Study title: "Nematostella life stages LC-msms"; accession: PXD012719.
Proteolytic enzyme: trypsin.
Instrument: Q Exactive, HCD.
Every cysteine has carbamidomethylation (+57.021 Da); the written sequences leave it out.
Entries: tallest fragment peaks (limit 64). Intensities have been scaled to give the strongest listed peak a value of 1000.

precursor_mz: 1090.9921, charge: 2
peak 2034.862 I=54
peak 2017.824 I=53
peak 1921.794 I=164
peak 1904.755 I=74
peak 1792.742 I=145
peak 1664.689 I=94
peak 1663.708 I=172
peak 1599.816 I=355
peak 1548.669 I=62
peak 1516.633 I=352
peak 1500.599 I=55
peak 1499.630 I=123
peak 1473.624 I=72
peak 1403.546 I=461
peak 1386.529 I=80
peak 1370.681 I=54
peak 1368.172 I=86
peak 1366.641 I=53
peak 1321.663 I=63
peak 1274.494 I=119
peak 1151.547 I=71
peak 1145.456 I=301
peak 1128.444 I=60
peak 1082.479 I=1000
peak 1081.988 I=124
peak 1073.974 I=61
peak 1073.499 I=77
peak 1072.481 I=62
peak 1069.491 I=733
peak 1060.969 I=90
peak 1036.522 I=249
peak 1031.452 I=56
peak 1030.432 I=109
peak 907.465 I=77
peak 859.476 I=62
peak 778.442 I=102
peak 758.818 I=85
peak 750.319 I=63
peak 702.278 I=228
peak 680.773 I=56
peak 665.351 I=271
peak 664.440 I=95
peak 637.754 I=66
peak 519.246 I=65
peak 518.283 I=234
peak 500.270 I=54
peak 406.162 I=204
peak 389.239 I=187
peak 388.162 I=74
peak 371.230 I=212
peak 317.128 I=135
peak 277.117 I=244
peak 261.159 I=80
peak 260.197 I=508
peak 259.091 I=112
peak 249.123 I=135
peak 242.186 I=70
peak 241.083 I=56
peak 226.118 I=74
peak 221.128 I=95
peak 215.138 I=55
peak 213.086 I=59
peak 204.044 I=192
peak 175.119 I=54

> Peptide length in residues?
Residues: 17.

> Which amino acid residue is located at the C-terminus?
Lysine, written K.

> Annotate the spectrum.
{"b1": 204.044, "int EE-H2O": 241.083, "y2-H2O": 242.186, "int FE-CO": 249.123, "int EE": 259.091, "y2": 260.197, "int IF": 261.159, "int FE": 277.117, "b2": 317.128, "y3-H2O": 371.230, "b3": 388.162, "y3": 389.239, "int FEE": 406.162, "y4-H2O": 500.270, "y4": 518.283, "int EEIF": 519.246, "b10^2": 637.754, "y5": 665.351, "b11^2": 702.278, "b12-NH3^2": 750.319, "b12^2": 758.818, "y6": 778.442, "y7": 907.465, "b8": 1030.432, "y8": 1036.522, "precursor-H2O^2": 1081.988, "precursor-NH3^2": 1082.479, "b9-NH3": 1128.444, "b9": 1145.456, "y9": 1151.547, "b10": 1274.494, "b11-NH3": 1386.529, "b11": 1403.546, "b12-NH3": 1499.630, "b12": 1516.633, "b13": 1663.708, "b14": 1792.742, "b15-NH3": 1904.755, "b15": 1921.794, "b16-NH3": 2017.824, "b16": 2034.862}

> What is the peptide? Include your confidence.
[Carbamyl]-CLANNREEDEEIFEELK
Chance of being right: 90%

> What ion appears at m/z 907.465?
m/z 907.465 = y7; the last 7 residues (EIFEELK), charge 1+.

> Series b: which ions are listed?
b1, b2, b3, b8, b9, b10, b11, b12, b13, b14, b15 and b16.